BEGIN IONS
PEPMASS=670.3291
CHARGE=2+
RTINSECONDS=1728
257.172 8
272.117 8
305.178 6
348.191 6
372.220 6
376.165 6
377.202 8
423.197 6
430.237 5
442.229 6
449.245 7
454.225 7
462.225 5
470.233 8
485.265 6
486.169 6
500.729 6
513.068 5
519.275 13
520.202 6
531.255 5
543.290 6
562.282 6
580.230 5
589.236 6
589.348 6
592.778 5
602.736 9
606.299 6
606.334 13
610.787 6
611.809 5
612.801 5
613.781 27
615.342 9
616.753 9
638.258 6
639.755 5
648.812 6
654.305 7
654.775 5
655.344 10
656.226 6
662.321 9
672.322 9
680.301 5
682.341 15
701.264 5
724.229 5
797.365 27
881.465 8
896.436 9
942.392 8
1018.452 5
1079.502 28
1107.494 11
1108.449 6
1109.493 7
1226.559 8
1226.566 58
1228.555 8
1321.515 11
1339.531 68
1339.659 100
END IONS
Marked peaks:
377.20  y3
519.28  y5
682.34  y6
797.37  y7
896.44  y8
1079.50  y11
1226.57  y12
613.78  y12^2
543.29  b6
531.26  y11-H2O^2
Top hit: IFS[-18.0106]GGVDYAATEK (likely, 70%); else something unlisted (long shot, 30%)

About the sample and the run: Organism: Caulobacter vibrioides NA1000. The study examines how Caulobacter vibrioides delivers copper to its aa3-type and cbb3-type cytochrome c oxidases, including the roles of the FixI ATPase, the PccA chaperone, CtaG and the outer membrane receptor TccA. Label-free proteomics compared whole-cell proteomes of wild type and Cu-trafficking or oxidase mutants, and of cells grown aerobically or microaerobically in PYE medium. Proteins were digested with trypsin. Data acquired on timsTOF Pro.